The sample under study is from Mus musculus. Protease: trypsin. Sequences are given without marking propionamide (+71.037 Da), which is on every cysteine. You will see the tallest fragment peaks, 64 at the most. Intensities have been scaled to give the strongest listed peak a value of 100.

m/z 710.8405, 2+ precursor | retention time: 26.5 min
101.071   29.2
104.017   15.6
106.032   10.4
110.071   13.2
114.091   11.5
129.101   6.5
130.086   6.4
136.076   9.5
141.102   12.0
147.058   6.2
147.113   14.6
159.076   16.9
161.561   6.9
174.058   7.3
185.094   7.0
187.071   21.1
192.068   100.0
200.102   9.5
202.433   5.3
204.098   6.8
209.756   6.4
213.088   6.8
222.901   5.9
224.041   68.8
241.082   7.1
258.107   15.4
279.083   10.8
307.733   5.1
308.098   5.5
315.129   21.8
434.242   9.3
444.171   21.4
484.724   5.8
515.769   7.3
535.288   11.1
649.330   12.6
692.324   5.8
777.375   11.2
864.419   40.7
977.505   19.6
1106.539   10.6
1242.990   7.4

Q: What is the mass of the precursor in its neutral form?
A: M = (m/z − 1.00728) × 2 = 1419.666 Da.

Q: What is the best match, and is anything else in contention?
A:
1. DAQELSQNTCIK (secure, 99%)

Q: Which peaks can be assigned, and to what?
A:
101.071: Q immonium
129.101: y(1)-H2O
130.086: y(1)-NH3
147.113: y(1)
159.076: a(2)
187.071: b(2)
315.129: b(3)
434.242: y(3)
444.171: b(4)
535.288: y(4)
649.330: y(5)
864.419: y(7)
977.505: y(8)
1106.539: y(9)

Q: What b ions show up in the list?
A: b2, b3 and b4.

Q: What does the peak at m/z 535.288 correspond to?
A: The peak at m/z 535.288 belongs to y(4), i.e. the last 4 residues (TCIK), charge 1+.